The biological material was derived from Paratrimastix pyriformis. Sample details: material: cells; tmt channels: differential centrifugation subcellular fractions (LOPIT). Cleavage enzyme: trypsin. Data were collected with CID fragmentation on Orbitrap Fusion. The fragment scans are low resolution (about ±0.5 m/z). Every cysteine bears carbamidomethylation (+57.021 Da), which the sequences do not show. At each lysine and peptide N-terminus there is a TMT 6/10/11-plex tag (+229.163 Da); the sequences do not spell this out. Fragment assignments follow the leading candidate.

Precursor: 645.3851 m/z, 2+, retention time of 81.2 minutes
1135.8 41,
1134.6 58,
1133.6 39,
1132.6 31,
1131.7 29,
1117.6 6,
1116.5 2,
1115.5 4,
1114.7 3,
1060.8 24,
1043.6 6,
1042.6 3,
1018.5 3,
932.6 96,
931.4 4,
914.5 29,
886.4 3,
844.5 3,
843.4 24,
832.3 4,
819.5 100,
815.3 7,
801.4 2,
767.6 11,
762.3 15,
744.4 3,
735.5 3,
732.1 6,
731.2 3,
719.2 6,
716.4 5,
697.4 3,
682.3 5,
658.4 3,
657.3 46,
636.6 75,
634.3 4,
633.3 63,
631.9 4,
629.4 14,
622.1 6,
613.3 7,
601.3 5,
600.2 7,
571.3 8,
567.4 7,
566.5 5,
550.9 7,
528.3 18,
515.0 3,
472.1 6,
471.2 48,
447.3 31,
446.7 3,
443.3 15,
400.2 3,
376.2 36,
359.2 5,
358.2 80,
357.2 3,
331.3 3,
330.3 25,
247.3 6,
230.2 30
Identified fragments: y1 +K (376.2); y2 +A (447.3); y3 +W (633.3); y4 +E (762.3); y5 +G (819.5); y6 +I (932.6); b2 +QI (471.2); b3 +G (528.3); b4 +E (657.3); b5 +W (843.4); y4-H2O (744.4); y5-H2O (801.4); a1 (330.3); a2 (443.3); a4 (629.4); a6 (886.4); b1 or y1-H2O (358.2); b6 or y6-H2O (914.5); prec-H2O 2+ (636.6); b2 isotope (472.1); y3 isotope (634.3); b4 isotope (658.4); b5 isotope (844.5)
Sequence: QIGEWAK (99%)
Modified residues: only the fixed ones
Monoisotopic mass: 1288.7545 Da
Share of listed intensity explained: 64%
Bond coverage: 6 of 6
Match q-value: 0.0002
From protein: Importin subunit beta-1 (PAPYR_1451, A0ABQ8USY4)
Residues: 844-850
Neutral mass: 1288.756 Da
Order not shown by the fragments: none